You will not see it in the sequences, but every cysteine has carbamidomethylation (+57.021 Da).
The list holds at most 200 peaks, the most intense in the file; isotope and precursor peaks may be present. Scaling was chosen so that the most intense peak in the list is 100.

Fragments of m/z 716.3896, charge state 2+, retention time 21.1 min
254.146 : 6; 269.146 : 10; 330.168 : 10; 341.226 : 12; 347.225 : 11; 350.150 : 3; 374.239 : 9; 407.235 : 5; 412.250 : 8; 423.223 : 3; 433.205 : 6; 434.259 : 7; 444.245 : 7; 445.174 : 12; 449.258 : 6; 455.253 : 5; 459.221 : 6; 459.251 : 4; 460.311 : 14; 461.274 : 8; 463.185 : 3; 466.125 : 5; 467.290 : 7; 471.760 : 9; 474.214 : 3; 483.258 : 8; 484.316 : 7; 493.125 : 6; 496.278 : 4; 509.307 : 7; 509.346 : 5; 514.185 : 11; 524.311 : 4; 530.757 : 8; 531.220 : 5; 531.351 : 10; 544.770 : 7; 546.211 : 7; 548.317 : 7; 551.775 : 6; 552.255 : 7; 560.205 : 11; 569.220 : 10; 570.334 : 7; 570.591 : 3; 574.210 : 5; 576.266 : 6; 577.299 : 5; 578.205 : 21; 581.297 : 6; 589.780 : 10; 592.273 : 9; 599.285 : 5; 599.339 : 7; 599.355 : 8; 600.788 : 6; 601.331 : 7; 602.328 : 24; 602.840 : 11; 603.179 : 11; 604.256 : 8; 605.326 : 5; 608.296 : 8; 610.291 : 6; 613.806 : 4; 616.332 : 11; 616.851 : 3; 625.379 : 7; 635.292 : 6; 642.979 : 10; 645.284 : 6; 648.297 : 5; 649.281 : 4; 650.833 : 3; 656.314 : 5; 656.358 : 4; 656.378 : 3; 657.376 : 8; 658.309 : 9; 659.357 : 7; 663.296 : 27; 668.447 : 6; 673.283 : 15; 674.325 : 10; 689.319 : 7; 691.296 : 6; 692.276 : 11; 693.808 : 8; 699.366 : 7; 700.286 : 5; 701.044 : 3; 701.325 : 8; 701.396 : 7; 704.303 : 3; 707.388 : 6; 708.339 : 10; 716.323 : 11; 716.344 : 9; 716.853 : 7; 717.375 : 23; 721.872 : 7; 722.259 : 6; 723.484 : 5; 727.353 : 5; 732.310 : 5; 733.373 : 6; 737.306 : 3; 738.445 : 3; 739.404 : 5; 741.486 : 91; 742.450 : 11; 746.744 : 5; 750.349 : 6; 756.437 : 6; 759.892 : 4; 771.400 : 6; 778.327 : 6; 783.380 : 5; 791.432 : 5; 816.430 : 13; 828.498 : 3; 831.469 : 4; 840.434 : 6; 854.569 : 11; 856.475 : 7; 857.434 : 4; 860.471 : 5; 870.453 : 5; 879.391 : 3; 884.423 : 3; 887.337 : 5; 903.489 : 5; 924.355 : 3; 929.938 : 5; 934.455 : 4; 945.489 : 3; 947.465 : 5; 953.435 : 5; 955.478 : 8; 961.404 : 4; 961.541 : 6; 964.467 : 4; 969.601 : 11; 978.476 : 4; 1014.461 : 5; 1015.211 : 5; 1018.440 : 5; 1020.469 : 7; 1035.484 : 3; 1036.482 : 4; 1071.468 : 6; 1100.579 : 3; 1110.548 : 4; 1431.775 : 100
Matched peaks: 347.23: y3; 445.17: b4-H2O; 460.31: y4; 463.19: b4; 531.35: y5; 560.21: b5-H2O; 570.33: y11-CH4SO++; 578.21: b5; 602.33: y11++; 650.83: y12-H2O++; 663.30: a6; 673.28: b6-H2O; 691.30: b6; 707.39: precursor-H2O++; 723.48: y7-H2O; 741.49: y7; 854.57: y8; 969.60: y9; 1431.78: precursor
Call: LDSM[Oxidation]DIPLAISLK
Confidence: 0.99
Runners-up: n/a
PTMs: oxidation on M4 | Formula: C63H110N14O21S | Mass error: -3.1 ppm | Explained intensity: 31% | Organism: Saccharomyces cerevisiae

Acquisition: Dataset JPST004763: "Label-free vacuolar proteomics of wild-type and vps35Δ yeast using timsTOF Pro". Sample origin: Saccharomyces cerevisiae. Experimental condition: strain: BY4741; material: isolated vacuoles; genotype: vps35 deletion; time: stationary phase. Enzyme used for proteolysis: trypsin. Spectra were acquired on timsTOF Pro.